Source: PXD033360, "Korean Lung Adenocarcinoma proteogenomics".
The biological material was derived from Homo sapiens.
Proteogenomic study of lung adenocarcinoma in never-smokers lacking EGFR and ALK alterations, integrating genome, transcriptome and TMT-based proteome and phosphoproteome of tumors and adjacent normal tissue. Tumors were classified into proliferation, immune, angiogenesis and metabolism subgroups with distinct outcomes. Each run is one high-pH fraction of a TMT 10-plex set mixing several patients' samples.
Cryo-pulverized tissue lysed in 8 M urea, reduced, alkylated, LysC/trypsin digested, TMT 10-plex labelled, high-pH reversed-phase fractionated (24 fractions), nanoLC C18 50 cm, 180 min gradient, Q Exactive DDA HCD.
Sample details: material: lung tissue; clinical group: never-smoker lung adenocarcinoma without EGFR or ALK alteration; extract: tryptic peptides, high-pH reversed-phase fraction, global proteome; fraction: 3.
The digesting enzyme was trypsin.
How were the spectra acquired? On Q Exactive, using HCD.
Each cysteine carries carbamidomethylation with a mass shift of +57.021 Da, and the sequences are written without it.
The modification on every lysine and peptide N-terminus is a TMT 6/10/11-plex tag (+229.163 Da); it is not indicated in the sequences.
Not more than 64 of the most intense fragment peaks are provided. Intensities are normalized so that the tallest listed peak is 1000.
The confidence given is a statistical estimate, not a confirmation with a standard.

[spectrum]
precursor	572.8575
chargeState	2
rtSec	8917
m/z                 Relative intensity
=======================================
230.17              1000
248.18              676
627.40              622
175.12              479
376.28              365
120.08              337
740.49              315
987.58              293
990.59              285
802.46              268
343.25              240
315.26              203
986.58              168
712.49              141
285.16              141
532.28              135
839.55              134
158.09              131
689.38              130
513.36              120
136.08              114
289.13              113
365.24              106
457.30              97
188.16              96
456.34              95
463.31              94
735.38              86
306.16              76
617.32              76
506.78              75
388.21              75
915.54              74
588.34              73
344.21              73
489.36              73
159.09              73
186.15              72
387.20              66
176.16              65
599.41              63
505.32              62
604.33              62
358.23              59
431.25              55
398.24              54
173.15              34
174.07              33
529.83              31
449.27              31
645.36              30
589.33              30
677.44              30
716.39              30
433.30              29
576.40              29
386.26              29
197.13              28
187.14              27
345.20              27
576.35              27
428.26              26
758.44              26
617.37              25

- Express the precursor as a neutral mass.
  The expression (m/z − 1.00728) × 2 evaluates to 1143.700 Da.

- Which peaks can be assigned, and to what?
  158.09 = y1-NH3, 175.12 = y1, 230.17 = whole tag, 285.16 = internal LGN, 289.13 = y2-NH3, 306.16 = y2, 315.26 = a1, 343.25 = b1, 398.24 = internal LGNI, 456.34 = b2, 513.36 = b3, 599.41 = a4, 627.40 = b4, 689.38 = y6, 712.49 = a5, 740.49 = b5, 802.46 = y7, 839.55 = b6

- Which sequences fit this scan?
  ILGNIVMR, 0.99

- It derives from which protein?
  Inositol hexakisphosphate and diphosphoinositol-pentakisphosphate kinase 2 (PPIP5K2, O43314), residues 341 to 348.

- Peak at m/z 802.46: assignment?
  mz=802.46; ion=y7; description=the last 7 residues (LGNIVMR), charge 1+